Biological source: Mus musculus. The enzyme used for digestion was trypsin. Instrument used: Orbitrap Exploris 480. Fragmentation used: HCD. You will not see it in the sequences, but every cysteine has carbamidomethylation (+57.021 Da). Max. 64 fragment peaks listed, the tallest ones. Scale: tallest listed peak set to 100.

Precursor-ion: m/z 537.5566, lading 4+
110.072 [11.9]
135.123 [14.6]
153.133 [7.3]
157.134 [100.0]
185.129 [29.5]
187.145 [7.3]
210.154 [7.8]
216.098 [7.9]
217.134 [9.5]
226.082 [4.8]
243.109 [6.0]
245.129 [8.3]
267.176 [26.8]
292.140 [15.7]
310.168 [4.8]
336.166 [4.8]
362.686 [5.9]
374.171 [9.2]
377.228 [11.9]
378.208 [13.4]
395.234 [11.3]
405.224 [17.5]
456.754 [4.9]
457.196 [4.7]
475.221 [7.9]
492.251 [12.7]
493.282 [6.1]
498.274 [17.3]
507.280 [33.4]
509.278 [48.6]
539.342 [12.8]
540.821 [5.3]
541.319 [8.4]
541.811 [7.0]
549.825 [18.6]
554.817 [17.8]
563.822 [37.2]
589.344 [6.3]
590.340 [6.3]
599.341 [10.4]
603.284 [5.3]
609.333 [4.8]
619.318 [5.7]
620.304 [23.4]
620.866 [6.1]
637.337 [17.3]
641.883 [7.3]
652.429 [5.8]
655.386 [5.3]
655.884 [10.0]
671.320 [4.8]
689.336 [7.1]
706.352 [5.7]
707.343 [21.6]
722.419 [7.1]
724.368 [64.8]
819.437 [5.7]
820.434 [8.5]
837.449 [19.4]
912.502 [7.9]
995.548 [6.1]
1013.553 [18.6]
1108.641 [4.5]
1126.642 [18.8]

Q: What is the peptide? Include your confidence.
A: ALPGHLK[+6.0201]PFETLLSQNQGGK[+6.0201], probability 99%

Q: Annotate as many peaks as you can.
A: 110.072 (imm H); 135.123 (y1-H2O); 153.133 (y1); 157.134 (a2); 185.129 (b2); 210.154 (y2); 216.098 (SQ internal); 217.134 (PF-CO internal); 243.109 (QN internal); 245.129 (PF internal); 267.176 (y3); 292.140 (PGH internal); 362.686 (y7²⁺); 374.171 (PFE internal); 378.208 (y4-NH3); 395.234 (y4); 405.224 (LPGH internal); 475.221 (PFET internal); 492.251 (y5-NH3); 509.278 (y5); 539.342 (PGHLK[+6.0201] internal); 589.344 (b6); 590.340 (b11-H2O²⁺); 599.341 (b11²⁺); 620.304 (y6-NH3); 637.337 (y6); 655.884 (b12²⁺); 706.352 (y7-H2O); 707.343 (y7-NH3); 724.368 (y7); 819.437 (y8-H2O); 820.434 (y8-NH3); 837.449 (y8)

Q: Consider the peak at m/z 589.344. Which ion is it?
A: The ion b6 gives the peak at m/z 589.344; it corresponds to the first 6 residues (ALPGHL), charge 1+.

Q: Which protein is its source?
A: Glutathione S-transferase P 2 (Gstp2, P46425), residues 122 to 141; it is shared, with other genes numbering 1.